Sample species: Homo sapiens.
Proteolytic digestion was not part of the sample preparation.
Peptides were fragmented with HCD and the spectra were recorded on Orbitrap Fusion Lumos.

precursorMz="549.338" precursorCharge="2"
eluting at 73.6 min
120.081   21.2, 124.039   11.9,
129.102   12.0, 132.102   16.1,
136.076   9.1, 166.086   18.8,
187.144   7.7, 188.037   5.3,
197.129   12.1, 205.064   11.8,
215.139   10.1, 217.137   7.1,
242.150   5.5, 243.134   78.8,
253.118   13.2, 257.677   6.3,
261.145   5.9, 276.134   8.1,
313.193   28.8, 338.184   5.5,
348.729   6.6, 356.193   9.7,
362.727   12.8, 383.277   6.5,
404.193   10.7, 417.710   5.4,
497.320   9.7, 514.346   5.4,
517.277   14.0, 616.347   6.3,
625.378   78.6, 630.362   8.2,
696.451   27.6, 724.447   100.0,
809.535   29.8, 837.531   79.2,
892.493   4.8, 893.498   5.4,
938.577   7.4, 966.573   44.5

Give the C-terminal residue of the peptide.
Leucine or isoleucine (L/I).

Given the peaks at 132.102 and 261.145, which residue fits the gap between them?
gap=129.043; residue=glutamate (E); residue mass=129.043

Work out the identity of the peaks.
132.102 [y1], 261.145 [y2], 383.277 [b3], 497.320 [b4], 625.378 [b5], 313.193 [b5 2+], 724.447 [b6], 362.727 [b6 2+], 837.531 [b7], 966.573 [b8], 243.134 [y2-H2O], 696.451 [a6], 809.535 [a7], 938.577 [a8], 356.193 [int. INQ]

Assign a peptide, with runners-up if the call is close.
RLINQVLEL
Posterior probability: 0.99

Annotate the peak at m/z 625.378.
The peak at m/z 625.378 is b5: the first 5 residues (RLINQ), charge 1+.